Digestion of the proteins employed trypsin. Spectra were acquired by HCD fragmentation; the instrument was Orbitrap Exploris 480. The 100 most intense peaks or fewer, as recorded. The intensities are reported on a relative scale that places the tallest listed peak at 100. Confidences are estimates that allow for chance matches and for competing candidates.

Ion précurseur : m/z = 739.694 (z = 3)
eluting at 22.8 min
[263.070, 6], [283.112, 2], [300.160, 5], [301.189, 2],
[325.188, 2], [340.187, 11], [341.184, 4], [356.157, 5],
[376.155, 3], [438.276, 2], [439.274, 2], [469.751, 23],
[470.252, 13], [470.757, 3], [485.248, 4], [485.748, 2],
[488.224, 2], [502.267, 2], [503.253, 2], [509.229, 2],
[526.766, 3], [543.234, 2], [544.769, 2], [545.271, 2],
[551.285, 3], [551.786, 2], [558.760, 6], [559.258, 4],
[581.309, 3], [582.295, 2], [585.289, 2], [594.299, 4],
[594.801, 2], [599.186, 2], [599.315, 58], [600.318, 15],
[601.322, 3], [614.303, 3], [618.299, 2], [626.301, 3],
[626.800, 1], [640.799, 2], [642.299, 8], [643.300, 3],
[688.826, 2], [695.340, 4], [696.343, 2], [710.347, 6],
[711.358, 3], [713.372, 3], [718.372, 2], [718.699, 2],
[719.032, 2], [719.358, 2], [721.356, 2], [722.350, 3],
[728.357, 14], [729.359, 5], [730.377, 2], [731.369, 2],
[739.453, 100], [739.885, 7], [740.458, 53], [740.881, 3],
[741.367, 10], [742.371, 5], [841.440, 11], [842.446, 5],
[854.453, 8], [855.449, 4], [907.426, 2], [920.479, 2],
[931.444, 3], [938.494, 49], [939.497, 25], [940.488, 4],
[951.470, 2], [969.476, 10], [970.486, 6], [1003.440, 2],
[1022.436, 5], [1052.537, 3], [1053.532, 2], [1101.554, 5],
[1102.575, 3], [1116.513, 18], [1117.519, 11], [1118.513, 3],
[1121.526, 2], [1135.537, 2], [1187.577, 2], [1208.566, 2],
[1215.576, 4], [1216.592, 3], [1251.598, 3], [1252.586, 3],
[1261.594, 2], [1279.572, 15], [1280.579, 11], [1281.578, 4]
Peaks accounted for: 263.070 DM[Oxidation] internal, 300.160 y6^2, 340.187 PLE internal, 341.184 y3-17, 356.157 PGSN internal, 376.155 IDM[Oxidation] internal, 469.751 y9^2, 470.252 y9^2 iso1, 470.757 y9^2 iso2, 485.248 b9^2, 485.748 b9^2 iso1, 502.267 y5, 503.253 YPLE internal, 543.234 b5, 551.285 y10^2, 551.786 y10^2 iso1, 558.760 b10^2, 559.258 b10^2 iso1, 581.309 y6-18, 582.295 y6-17, 599.315 y6, 600.318 y6 iso1, 601.322 y6 iso2, 614.303 a6, 642.299 b6, 643.300 b6 iso1, 688.826 b12^2, 710.347 y7-18, 713.372 a7, 728.357 y7, 729.359 y7 iso1, 741.367 b7, 742.371 b7 iso1, 841.440 y8, 842.446 y8 iso1, 854.453 b8, 855.449 b8 iso1, 920.479 y9-18, 938.494 y9, 939.497 y9 iso1, 951.470 b9-18, 969.476 b9, 970.486 b9 iso1, 1101.554 y10, 1116.513 b10, 1117.519 b10 iso1, 1118.513 b10 iso2, 1215.576 b11-64, 1279.572 b11, 1280.579 b11 iso1, 1281.578 b11 iso2
Peptide matches:
- GQFGH[Oxidation]VVIDM[Oxidation]YPLEPGSNPK (0.70)
Measured neutral mass: 2216.060 Da